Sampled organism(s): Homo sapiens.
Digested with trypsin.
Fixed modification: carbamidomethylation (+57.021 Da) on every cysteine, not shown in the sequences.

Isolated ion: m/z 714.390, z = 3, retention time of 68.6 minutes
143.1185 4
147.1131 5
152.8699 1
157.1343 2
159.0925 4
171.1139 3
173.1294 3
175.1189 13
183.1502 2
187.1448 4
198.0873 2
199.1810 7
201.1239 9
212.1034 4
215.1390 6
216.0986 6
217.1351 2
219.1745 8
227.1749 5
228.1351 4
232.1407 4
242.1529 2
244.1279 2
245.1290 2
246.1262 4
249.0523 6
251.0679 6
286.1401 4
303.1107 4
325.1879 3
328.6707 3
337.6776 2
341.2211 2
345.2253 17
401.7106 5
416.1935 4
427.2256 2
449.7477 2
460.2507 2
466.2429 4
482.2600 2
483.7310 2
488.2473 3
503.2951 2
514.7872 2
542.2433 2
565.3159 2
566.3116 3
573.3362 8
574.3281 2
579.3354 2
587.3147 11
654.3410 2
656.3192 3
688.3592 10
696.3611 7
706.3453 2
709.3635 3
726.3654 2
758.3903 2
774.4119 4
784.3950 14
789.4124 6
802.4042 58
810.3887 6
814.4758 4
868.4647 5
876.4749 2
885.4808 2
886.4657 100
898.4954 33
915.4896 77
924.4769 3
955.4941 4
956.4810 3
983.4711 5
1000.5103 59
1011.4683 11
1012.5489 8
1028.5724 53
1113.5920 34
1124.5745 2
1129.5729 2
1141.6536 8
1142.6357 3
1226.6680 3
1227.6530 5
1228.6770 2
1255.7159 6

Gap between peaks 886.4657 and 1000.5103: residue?
The spacing comes out at 114.0446. That corresponds to asparagine (N), residue mass 114.0429.

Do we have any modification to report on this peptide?
No, none.

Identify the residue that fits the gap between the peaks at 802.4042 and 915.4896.
The gap equals 113.0854 and corresponds to leucine or isoleucine (L/I), which has a residue mass of 113.0841.

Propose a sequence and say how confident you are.
RETTVSQLLINPTDLDIGR (prob. 99%)

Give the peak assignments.
- y(1) +R, 175.1189
- y(2) +G, 232.1407
- y(3) +I, 345.2253
- y(4) +D, 460.2507
- y(5) +L, 573.3362
- y(6) +D, 688.3592
- y(7) +T, 789.4124
- y(8) +P, 886.4657
- y(9) +N, 1000.5103
- y(10) +I, 1113.5920
- y(11) +L, 1226.6680
- b(4), 488.2473
- b(5) +V, 587.3147
- b(6) 2+ +S, 337.6776
- b(7) +Q, 802.4042
- b(7) 2+, 401.7106
- b(8) +L, 915.4896
- b(9) +L, 1028.5724
- b(9) 2+, 514.7872
- b(10) +I, 1141.6536
- b(11) +N, 1255.7159
- y(8)-H2O, 868.4647
- y(9)-NH3, 983.4711
- b(6)-H2O 2+, 328.6707
- b(7)-H2O, 784.3950
- a(7), 774.4119
- IG-CO internal, 143.1185
- IG internal, 171.1139
- TV-CO internal, 173.1294
- SQ-H2O internal, 198.0873
- LL-CO internal, 199.1810
- TV internal, 201.1239
- NP internal, 212.1034
- SQ internal, 216.0986
- LL internal, 227.1749
- IN internal, 228.1351
- DIG internal, 286.1401
- INP internal, 325.1879
- LIN internal, 341.2211
- PTDLD internal, 542.2433

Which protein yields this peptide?
Kin of IRRE-like protein 1 (KIRREL1, Q96J84), residues 178 to 196.